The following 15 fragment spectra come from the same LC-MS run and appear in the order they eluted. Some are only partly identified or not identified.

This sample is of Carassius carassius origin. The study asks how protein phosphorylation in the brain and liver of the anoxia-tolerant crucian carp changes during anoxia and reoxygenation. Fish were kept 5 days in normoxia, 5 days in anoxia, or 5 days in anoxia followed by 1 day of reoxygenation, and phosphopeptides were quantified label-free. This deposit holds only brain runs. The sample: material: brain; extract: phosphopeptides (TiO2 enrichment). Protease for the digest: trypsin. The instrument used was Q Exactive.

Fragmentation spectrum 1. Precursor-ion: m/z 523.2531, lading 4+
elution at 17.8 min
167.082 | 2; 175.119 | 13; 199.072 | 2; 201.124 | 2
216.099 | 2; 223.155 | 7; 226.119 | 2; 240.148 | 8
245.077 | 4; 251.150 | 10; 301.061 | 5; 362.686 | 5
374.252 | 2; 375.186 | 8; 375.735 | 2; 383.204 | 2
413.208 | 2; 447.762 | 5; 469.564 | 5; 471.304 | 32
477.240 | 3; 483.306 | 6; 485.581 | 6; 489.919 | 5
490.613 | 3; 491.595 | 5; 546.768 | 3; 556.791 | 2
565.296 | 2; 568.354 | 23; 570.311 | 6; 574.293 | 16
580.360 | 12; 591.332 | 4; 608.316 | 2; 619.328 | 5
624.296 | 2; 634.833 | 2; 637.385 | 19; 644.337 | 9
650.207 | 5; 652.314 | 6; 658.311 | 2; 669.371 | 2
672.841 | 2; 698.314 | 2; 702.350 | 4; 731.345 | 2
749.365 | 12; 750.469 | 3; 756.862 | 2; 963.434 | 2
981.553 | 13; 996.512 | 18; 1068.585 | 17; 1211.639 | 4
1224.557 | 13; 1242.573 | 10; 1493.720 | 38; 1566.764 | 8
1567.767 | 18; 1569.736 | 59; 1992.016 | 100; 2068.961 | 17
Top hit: HLTKEDEASSGSLS(ph)PPAKR
Estimated probability: 0.99
Molecular formula: C84H141N26O34P | Theoretical neutral mass: 2088.9841 Da | Mass error: -0.4 ppm | Bonds covered: 8 of 18 | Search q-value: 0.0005 | Protein match: Propionate--CoA ligase (LOC113073333, A0A6P6MZF9) | Protein positions: 235-253
Annotation:
y1	175.119
y3	374.252
y4	471.304
y5	568.354
y12+++	413.208
b2	251.150
b6++	362.686
b12	1242.573
y6-H3PO4	637.385
y7-H3PO4	750.469
y7-H3PO4++	375.735
y9-H3PO4++	447.762
y10-H3PO4	981.553
y11-H3PO4	1068.585
y12-H3PO4++	570.311
y13-H3PO4++	634.833
y15-H3PO4++	756.862
b5-H2O	591.332
b12-H2O	1224.557
a2	223.155

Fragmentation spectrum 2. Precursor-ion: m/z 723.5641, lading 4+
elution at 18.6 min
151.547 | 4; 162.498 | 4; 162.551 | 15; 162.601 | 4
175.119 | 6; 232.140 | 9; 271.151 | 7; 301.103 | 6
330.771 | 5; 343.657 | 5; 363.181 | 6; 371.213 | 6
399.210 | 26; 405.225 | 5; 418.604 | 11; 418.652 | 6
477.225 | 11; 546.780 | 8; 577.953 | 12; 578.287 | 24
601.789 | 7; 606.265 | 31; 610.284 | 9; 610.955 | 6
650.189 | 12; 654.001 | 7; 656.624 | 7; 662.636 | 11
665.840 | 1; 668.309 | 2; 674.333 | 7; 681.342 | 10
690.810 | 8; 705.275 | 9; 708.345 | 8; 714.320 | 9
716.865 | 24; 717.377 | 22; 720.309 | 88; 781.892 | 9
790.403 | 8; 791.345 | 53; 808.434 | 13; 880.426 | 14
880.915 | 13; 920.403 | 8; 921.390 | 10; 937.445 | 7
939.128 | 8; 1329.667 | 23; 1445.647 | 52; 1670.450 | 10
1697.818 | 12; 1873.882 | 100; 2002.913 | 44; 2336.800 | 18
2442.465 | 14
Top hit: NRQPPSKPQEQAAES(ph)ENEANENMGR
Estimated probability: 0.99
Molecular formula: C111H180N39O48PS | Theoretical neutral mass: 2890.2301 Da | Mass error: -1.0 ppm | Bonds covered: 13 of 24 | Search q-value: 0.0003 | Protein match: Capping protein, Arp2/3 and myosin-I linker protein 2-like isoform X2 (LOC113061590, A0A6P6LS58) | Protein positions: 1030-1054
Annotation:
y1	175.119
y2	232.140
y3	363.181
y4	477.225
y5	606.265
y6	720.309
y7	791.345
y8	920.403
b2	271.151
b3	399.210
b7	808.434
b12++	681.342
b13++	716.865
b13-NH3++	708.345
b16-H3PO4++	880.426
b17-H3PO4	1873.882
b17-H3PO4++	937.445
b18-H3PO4	2002.913
a3	371.213

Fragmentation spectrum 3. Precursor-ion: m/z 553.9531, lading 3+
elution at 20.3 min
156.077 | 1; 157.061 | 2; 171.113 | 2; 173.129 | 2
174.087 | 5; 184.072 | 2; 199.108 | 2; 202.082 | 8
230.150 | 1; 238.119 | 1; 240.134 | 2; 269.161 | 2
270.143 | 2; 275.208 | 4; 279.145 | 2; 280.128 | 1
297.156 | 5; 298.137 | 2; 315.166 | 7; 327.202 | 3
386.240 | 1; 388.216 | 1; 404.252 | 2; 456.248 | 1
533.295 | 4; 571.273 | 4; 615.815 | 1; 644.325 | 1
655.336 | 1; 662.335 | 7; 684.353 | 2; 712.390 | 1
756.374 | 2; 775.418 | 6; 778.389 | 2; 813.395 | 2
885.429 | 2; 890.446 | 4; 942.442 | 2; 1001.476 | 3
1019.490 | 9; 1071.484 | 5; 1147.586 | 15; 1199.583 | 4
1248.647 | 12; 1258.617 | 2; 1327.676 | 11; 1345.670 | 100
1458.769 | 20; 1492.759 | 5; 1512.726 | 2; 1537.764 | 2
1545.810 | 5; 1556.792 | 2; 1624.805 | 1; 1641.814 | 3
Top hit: NSLPTKEDIEEEKK
Estimated probability: 0.99
Molecular formula: C70H118N18O28 | Theoretical neutral mass: 1658.8363 Da | Mass error: +0.7 ppm | Bonds covered: 11 of 13 | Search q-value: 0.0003 | Protein match: Thymosin beta (LOC113113415, A0A6P6QPA7) | Protein positions: 27-40
Annotation:
y2	275.208
y3	404.252
y4	533.295
y5	662.335
y6	775.418
y6++	388.216
y7	890.446
y8	1019.490
y9	1147.586
y11	1345.670
y12	1458.769
y13	1545.810
b2	202.082
b3	315.166
b8	885.429
y3-H2O	386.240
y5-H2O	644.325
y8-H2O	1001.476
y10-H2O++	615.815
y11-H2O	1327.676
b2-H2O	184.072
b3-H2O	297.156
b3-NH3	298.137
a2	174.087
int. PT-CO	171.113
int. PT	199.108
int. TK	230.150
int. PTK	327.202
int. PTKE	456.248
int. PTKED	571.273
int. PTKEDI	684.353

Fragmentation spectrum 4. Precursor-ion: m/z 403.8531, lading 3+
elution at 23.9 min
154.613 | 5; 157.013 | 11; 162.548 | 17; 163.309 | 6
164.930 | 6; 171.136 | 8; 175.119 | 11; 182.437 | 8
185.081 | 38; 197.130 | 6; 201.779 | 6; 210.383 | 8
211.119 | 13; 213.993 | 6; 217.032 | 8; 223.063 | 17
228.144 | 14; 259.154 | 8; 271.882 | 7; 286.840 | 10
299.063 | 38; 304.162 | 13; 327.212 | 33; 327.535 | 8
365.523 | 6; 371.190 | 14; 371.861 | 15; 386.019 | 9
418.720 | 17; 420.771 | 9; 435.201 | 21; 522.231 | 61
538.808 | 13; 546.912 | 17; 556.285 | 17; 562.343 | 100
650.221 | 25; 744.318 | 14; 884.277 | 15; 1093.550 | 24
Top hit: ARVPS(ph)PSMER
Estimated probability: 0.98
Molecular formula: C46H81N16O18PS | Theoretical neutral mass: 1208.5373 Da | Mass error: +0.1 ppm | Bonds covered: 6 of 9 | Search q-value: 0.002
Annotation:
y1	175.119
y2	304.162
y3	435.201
y4	522.231
b2	228.144
b3	327.212
b2-NH3	211.119
prec-H3PO4+++	371.190

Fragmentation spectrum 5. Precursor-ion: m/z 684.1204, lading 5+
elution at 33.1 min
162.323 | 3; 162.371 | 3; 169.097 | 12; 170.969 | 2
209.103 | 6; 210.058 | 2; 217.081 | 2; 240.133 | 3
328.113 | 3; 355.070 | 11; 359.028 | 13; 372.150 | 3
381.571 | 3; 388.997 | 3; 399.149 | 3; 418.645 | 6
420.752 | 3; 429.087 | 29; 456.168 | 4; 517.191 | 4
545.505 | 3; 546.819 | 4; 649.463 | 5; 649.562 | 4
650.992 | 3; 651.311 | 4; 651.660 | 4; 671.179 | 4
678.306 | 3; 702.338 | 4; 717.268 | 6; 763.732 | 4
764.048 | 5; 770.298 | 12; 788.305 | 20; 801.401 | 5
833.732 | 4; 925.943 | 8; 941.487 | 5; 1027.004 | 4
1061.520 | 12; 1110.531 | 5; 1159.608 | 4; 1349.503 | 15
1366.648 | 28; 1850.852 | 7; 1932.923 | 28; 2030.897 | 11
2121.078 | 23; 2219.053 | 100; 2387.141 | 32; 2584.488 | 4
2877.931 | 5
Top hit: ESEAGAGDAIEPAPAAEGEAAKPEGEATKET(ph)PKK
Estimated probability: 0.75
Alternatives: ESEAGAGDAIEPAPAAEGEAAKPEGEAT(ph)KETPKK (0.15)
Positional isomers that this scan does not fully resolve.
Protein match: MARCKS-related protein-like (LOC113119555, A0A6P6RHG6) | Protein positions: 60-93
Annotation (best match):
y17++	925.943
y20++	1061.520
y21	2219.053
y22+++	764.048
y23	2387.141
b2	217.081
b8	717.268
b9	788.305
y18-H3PO4++	941.487
y21-H3PO4	2121.078
b3-H2O	328.113
b4-H2O	399.149
b5-H2O	456.168
b9-H2O	770.298
int. PA	169.097
int. APA	240.133

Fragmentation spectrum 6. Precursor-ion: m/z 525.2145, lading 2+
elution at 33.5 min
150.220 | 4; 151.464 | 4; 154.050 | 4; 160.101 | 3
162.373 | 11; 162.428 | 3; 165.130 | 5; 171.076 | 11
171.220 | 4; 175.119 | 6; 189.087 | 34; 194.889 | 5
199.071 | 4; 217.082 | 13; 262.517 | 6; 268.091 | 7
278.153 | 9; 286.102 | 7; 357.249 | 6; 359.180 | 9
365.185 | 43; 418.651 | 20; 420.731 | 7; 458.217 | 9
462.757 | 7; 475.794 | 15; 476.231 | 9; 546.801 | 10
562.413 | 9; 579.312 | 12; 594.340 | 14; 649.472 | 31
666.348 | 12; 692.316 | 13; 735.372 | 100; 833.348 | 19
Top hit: SES(ph)STLSMK
Estimated probability: 0.98
Molecular formula: C38H69N10O20PS | Theoretical neutral mass: 1048.4148 Da | Mass error: -0.3 ppm | Bonds covered: 5 of 8 | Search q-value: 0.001
Annotation:
y2	278.153
y3	365.185
y5	579.312
y6	666.348
y7	833.348
b2	217.082
y7-H3PO4	735.372
b2-H2O	199.071
b3-H3PO4	286.102
a2	189.087
prec-H3PO4++	476.231

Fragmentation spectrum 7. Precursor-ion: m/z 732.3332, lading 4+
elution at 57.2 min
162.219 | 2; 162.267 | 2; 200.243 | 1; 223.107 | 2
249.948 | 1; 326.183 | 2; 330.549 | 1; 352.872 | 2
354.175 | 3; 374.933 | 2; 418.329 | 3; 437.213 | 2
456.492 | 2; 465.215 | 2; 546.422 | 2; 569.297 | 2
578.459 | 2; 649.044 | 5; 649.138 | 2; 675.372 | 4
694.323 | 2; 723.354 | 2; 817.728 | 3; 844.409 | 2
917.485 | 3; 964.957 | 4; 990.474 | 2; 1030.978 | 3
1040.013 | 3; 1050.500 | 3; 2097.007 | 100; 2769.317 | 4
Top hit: YS(ph)QGGGSLPAGSTTHLDHYGNTGTGGVVR
Estimated probability: 0.35
Alternatives: YSQGGGS(ph)LPAGSTTHLDHYGNTGTGGVVR (0.15); something else (0.50)
Positional isomers that this scan does not fully resolve.
Annotation (best match):
y10	917.485
y14++	723.354
y19++	964.957
y21	2097.007
y21-H2O++	1040.013

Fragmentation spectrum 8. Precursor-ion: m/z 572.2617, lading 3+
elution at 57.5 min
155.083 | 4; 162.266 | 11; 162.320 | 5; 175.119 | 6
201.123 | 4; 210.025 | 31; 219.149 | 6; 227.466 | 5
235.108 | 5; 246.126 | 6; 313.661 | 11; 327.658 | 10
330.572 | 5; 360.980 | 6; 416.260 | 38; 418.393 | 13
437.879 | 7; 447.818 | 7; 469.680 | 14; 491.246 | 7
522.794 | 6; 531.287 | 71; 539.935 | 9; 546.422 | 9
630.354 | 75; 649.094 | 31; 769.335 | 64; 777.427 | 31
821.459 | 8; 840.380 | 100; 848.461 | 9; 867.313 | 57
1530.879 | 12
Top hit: RQHS(ph)YDAFVDLQR
Estimated probability: 0.99
Molecular formula: C71H108N23O25P | Theoretical neutral mass: 1713.7624 Da | Mass error: +0.5 ppm | Bonds covered: 6 of 12 | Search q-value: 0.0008 | Protein match: Glutamate receptor (LOC113067483, A0A6P6MI44) | Protein positions: 1387-1399
Annotation:
y1	175.119
y3	416.260
y4	531.287
y5	630.354
y6	777.427
y7	848.461
b6	867.313
b7++	469.680
b4-H3PO4	491.246
b4-H3PO4++	246.126
b5-H3PO4++	327.658
b6-H3PO4	769.335
b7-H3PO4	840.380

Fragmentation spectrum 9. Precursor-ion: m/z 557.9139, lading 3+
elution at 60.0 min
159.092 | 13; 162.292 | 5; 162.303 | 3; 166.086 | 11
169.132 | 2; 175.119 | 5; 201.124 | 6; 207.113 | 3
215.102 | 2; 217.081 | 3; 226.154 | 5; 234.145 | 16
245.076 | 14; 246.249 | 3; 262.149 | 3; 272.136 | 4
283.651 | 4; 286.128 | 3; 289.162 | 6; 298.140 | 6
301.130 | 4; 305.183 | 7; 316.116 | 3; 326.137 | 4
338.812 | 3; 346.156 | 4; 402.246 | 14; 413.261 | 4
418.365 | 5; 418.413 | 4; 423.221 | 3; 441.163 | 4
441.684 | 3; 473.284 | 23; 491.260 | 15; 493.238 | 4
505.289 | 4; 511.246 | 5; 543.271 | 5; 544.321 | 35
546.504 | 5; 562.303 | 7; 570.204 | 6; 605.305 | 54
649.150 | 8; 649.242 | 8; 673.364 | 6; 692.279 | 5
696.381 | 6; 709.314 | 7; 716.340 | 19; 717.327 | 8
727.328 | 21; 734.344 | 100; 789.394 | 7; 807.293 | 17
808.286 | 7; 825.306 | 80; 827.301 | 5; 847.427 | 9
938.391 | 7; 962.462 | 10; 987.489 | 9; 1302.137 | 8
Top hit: KPS(ph)SETDIENWASK
Estimated probability: 0.55
Alternatives: KPSS(ph)ETDIENWASK (0.40)
Positional isomers that this scan does not fully resolve.
Protein match: Rho GTPase-activating protein 39 (arhgap39, A0A6P6RKM4) | Protein positions: 561-574
Annotation (best match):
y2	234.145
y3	305.183
y4	491.260
y5	605.305
y6	734.344
y7	847.427
y8	962.462
b2	226.154
b7	825.306
b8	938.391
y6-H2O	716.340
y6-NH3	717.327
b5-H3PO4	511.246
b6-H2O	692.279
b7-H3PO4	727.328
b7-H2O	807.293
b7-NH3	808.286
int. SE	217.081
int. NW	301.130
imm(W)	159.092

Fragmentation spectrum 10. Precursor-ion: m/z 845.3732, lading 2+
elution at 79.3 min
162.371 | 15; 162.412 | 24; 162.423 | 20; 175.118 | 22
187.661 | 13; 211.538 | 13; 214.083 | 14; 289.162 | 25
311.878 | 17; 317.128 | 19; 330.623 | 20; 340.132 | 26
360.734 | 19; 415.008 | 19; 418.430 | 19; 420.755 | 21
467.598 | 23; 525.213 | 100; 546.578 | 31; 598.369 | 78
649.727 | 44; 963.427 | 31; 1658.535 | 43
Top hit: (pyro)-QPMGQANQSS(ph)PVLNR
Estimated probability: 0.70
Alternatives: (pyro)-QPMGQANQS(ph)SPVLNR (0.15)
Positional isomers that this scan does not fully resolve.
Protein match: Tensin-1-like isoform X1 (LOC113108284, A0A6P6Q494) | Protein positions: 1344-1358
Annotation (best match):
y1	175.118
y2	289.162
y5	598.369
b3	340.132
b5	525.213
y8-NH3	963.427
int. MGQ	317.128

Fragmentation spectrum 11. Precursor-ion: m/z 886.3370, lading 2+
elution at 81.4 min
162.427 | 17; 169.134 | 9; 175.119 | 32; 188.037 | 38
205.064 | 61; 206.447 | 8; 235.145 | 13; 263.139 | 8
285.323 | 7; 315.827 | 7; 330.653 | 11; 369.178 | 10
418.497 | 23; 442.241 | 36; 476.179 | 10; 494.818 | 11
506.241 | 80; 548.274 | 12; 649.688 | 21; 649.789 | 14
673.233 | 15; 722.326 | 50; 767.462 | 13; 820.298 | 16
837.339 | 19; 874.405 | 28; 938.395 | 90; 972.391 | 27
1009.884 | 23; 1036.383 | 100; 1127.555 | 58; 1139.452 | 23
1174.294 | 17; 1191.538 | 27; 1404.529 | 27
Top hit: GM(ox)YDGPVSEFS(ph)PM(ox)SR
Estimated probability: 0.98
Molecular formula: C71H107N18O29PS2 | Theoretical neutral mass: 1770.6630 Da | Mass error: -2.0 ppm | Bonds covered: 7 of 14 | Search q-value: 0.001
Annotation:
y1	175.119
y4	506.241
y5	673.233
y6	820.298
y8	1036.383
y12	1404.529
b2	205.064
y4-CH4SO	442.241
y6-H3PO4	722.326
y8-H3PO4	938.395
y11-H3PO4	1191.538
b5-CH4SO	476.179
prec-H3PO4++	837.339
int. DGPV	369.178

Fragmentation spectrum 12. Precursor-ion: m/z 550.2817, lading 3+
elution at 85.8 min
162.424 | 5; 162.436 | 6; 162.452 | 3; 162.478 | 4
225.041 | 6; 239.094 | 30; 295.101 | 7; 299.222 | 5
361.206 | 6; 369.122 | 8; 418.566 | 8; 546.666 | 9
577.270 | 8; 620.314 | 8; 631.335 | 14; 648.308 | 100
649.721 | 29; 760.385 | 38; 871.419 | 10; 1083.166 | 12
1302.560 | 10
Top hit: DRFSAALQEAAQVDK
Estimated probability: 0.90
Molecular formula: C70H113N21O25 | Theoretical neutral mass: 1647.8216 Da | Mass error: +1.0 ppm | Bonds covered: 5 of 14 | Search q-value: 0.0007 | Protein match: Fatty-acid amide hydrolase 2-A (faah2a, A0A6P6N932) | Protein positions: 89-103
Annotation:
y3	361.206
y6	631.335
y7	760.385
b5	577.270
b6	648.308
y8-NH3	871.419
a6	620.314

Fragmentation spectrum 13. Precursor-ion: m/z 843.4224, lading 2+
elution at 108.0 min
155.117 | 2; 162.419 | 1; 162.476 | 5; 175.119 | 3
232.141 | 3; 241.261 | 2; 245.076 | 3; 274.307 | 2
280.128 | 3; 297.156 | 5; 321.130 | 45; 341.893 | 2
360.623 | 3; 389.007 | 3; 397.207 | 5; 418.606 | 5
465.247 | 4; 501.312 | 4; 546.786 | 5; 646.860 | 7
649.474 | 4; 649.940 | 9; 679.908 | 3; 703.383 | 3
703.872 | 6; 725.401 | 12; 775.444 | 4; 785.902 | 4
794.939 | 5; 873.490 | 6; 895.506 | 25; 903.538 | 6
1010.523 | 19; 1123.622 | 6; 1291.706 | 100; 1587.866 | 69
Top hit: S(ph)LNPALDGLSHGLVGR
Estimated probability: 0.99
Molecular formula: C69H117N22O25P | Theoretical neutral mass: 1684.8298 Da | Mass error: +0.3 ppm | Bonds covered: 9 of 15 | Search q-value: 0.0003 | Protein match: WD repeat-containing protein 47b (wdr47b, A0A6P6J1D3) | Protein positions: 312-327
Annotation:
y1	175.119
y2	232.141
y5	501.312
y7	725.401
y9	895.506
y10	1010.523
y11	1123.622
y13	1291.706
y14++	703.383
b3-H3PO4	297.156
b5-H3PO4	465.247
int. PALD	397.207

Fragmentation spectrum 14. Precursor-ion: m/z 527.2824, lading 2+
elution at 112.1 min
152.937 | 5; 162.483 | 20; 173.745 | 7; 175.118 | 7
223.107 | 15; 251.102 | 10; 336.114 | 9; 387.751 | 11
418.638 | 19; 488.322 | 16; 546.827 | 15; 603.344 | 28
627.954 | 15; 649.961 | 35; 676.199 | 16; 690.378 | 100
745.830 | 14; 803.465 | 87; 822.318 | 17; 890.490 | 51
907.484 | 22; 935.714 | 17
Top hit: YSLSDLLSR
Estimated probability: 0.99
Molecular formula: C46H76N12O16 | Theoretical neutral mass: 1052.5502 Da | Mass error: +0.0 ppm | Bonds covered: 6 of 8 | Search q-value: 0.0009 | Protein match: Signal-induced proliferation-associated 1-like protein 2 isoform X1 (LOC113056575, A0A6P6L3L2) | Protein positions: 100-108
Annotation:
y1	175.118
y4	488.322
y5	603.344
y6	690.378
y7	803.465
y8	890.490
b2	251.102
a2	223.107

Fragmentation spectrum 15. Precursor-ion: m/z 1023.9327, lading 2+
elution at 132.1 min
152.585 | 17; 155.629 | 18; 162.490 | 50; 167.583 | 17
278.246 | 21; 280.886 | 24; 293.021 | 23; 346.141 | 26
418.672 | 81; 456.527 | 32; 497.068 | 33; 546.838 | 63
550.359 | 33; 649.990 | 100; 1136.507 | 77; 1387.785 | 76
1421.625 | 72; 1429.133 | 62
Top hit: VMDLS(ph)PSTPSMNSYFYK
Estimated probability: 0.60
Alternatives: something else (0.40)
Annotation:
y9	1136.507
y12	1421.625
b3	346.141